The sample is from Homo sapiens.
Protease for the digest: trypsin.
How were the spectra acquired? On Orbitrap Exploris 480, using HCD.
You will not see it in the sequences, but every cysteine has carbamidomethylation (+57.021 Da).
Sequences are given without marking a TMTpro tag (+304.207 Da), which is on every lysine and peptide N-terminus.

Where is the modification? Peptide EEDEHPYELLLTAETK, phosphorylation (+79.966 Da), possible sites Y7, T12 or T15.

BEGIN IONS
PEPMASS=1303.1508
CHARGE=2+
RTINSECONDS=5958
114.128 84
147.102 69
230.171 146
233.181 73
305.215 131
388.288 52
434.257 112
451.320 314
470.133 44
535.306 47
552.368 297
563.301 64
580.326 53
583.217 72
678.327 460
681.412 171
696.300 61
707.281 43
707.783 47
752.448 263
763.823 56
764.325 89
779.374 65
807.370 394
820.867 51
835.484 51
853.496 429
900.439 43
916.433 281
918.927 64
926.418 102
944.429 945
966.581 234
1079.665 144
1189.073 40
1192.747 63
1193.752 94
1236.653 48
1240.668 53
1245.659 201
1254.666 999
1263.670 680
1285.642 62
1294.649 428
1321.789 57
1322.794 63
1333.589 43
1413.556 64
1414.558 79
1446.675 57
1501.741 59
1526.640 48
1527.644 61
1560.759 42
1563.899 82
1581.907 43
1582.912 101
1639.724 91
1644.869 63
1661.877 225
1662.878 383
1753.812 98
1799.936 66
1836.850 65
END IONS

The modification lies on Y7, hence EEDEHPY(+79.97)ELLLTAETK. Checked against y5+ at 853.496, y6+ at 966.581 and y7+ at 1079.665: Y7 fits, no fit for T12. Agreement with y2+ at 552.368, y4+ at 752.448 and y5+ at 853.496 is found for Y7 but not for T15.

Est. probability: 99%
Peak annotations: {"944.429": "b5+", "678.327": "b3+", "853.496": "y5+", "1294.649": "parent-NH3++", "807.370": "b4+", "1662.878": "y11+ isotope", "451.320": "y1+", "552.368": "y2+", "916.433": "a5+", "752.448": "y4+", "966.581": "y6+", "1661.877": "y11+", "681.412": "y3+", "1079.665": "y7+", "305.215": "tag ion", "434.257": "b1+", "926.418": "b5-H2O+", "1639.724": "b10+", "764.325": "b9++ isotope", "1414.558": "b8+ isotope", "583.217": "internal PY(+79.97)EL", "779.374": "a4+", "1413.556": "b8+", "563.301": "b2+", "1322.794": "y9+ isotope", "1192.747": "y8+", "1527.644": "b9+ isotope", "696.300": "internal PY(+79.97)ELL", "1321.789": "y9+", "763.823": "b9++", "835.484": "y5-H2O+", "1526.640": "b9+", "707.783": "b8++ isotope", "535.306": "a2+", "470.133": "internal PY(+79.97)E", "707.281": "b8++"}